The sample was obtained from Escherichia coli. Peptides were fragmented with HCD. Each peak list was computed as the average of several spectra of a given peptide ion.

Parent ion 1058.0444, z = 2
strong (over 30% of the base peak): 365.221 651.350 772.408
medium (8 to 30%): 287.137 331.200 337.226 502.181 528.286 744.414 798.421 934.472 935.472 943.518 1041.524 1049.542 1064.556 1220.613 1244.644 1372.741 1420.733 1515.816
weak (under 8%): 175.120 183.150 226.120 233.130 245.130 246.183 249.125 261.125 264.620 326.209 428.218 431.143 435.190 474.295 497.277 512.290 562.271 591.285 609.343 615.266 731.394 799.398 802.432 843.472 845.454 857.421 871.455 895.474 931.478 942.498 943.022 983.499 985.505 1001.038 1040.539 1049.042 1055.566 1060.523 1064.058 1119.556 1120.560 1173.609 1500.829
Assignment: DDAEALKKALEEAGAEVEVK (confidence 0.99)
Molecular formula: C90H151N23O35 | Bond coverage: 13 of 19 | Protein: Large ribosomal subunit protein bL12 (rplL, P0A7K2) | Organism: Escherichia coli | Order not shown by the fragments: A3-E4, G14-E16, V17-E18, V19-K20
Interpreted peaks: {"246.183": "y2", "431.143": "b4", "474.295": "y4", "502.181": "b5", "615.266": "b6", "731.394": "y7", "802.432": "y8", "843.472": "a8", "871.455": "b8", "931.478": "y9", "935.472": "b18^2+", "942.498": "b9", "943.022": "y18^2+", "943.518": "y18^2+ iso1", "1049.042": "precursor-18^2+", "1049.542": "precursor-17^2+", "1060.523": "y10", "1173.609": "y11", "1244.644": "y12", "1372.741": "y13", "1500.829": "y14"}